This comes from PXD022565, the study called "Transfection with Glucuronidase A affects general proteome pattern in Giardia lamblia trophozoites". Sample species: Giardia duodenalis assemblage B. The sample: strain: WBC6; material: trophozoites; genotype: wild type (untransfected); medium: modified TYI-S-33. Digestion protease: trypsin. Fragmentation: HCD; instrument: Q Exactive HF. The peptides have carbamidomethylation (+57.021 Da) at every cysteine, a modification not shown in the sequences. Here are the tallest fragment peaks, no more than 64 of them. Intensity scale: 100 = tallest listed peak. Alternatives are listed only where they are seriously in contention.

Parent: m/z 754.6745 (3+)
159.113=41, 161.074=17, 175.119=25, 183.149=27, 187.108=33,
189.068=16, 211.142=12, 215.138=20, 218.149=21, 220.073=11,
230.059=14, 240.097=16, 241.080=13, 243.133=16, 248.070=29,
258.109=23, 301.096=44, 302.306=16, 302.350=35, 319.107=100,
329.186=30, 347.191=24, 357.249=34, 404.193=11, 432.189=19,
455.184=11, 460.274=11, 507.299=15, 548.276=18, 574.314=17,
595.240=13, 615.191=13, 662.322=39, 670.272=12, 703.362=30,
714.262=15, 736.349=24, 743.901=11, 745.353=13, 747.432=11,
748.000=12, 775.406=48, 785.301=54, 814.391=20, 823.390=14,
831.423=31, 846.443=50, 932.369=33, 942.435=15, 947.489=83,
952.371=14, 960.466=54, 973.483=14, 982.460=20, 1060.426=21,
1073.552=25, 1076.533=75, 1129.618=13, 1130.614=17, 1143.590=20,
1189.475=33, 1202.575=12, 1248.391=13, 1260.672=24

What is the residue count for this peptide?
19 residues long.

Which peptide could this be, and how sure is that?
DTTHSQDFQELEQENIEAK (very strong, 99%)

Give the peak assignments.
{"y8": 960.466, "b7": 785.301, "b10": 1189.475, "b8": 932.369, "y7": 831.423, "y3-H2O": 329.186, "y6": 703.362, "y9": 1073.552, "y3": 347.191, "b9": 1060.426, "y2": 218.149, "y7-NH3": 814.391, "y5": 574.314, "y8-H2O": 942.435, "b10 2+": 595.240, "b6": 670.272, "y10": 1202.575, "b4": 455.184, "y4": 460.274}

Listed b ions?
b4, b6, b7, b8, b9 and b10.

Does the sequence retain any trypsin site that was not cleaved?
Count: 0.